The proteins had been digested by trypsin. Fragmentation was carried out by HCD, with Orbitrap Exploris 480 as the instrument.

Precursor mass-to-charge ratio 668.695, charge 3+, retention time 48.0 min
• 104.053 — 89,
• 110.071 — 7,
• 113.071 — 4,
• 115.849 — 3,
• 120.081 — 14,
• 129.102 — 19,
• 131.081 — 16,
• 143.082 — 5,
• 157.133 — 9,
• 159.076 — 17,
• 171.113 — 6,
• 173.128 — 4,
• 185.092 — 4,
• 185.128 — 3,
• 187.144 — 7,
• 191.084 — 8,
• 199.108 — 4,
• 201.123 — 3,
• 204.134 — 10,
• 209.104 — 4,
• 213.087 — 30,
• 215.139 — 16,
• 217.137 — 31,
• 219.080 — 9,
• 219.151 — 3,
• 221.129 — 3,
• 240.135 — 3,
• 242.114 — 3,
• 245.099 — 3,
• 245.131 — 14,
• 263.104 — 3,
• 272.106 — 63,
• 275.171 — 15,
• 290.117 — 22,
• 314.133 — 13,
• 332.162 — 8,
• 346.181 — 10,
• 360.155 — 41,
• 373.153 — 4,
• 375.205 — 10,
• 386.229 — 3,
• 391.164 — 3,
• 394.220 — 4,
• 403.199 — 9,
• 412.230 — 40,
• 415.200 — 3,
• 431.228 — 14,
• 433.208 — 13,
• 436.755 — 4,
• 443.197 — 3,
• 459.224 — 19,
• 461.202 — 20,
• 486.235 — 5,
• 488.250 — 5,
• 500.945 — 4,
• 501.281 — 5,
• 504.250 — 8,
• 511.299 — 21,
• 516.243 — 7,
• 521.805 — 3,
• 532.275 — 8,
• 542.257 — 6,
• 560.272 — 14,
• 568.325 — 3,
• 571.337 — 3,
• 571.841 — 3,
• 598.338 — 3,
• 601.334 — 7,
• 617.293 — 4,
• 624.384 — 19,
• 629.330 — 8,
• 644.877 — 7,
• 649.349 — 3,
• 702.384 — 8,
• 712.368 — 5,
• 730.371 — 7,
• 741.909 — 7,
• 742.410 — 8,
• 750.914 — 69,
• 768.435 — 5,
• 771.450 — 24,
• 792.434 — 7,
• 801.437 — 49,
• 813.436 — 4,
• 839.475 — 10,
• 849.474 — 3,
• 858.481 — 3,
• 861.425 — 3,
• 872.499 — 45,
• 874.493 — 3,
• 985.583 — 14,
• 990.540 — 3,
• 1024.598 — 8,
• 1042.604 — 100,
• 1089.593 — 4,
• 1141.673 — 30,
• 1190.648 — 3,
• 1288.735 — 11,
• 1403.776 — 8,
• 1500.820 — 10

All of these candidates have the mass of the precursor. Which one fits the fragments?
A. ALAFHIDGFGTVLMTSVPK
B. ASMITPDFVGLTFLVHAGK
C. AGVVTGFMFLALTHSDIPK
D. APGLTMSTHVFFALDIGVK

B
A count of matched b and y ions gives 3 for A, 25 for B, 0 for C and 0 for D.

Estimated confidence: confident, 99%
What each peak is:
imm M	104.053
imm H	110.071
imm F	120.081
y1-H2O	129.102
a2	131.081
b2	159.076
int. GL	171.113
int. PD-CO	185.092
int. IT-CO	187.144
int. SM-CO	191.084
int. TP	199.108
y2	204.134
int. HA	209.104
int. PD	213.087
int. IT	215.139
int. MI-CO	217.137
int. SM	219.080
int. MI	245.131
int. DF	263.104
b3-H2O	272.106
y3	275.171
b3	290.117
int. TPD	314.133
int. SMI	332.162
int. MIT	346.181
int. PDF	360.155
a4	375.205
y7^2	386.229
y4-H2O	394.220
b4	403.199
y4	412.230
int. SMIT	433.208
y8^2	436.755
int. PDFV	459.224
int. TPDF	461.202
b5-H2O	486.235
b5	504.250
y5	511.299
int. PDFVG	516.243
y10^2	521.805
y11^2	571.337
y11^2+i	571.841
y6	624.384
int. PDFVGL	629.330
y12^2	644.877
y13^2	702.384
y14-H2O^2	741.909
y14-H2O^2+i	742.410
y14^2	750.914
y7	771.450
y15-H2O^2	792.434
y15^2	801.437
y16-NH3^2	849.474
y8	872.499
y9	985.583
y10-H2O	1024.598
y10	1042.604
y11	1141.673
y12	1288.735
y13	1403.776
y14	1500.820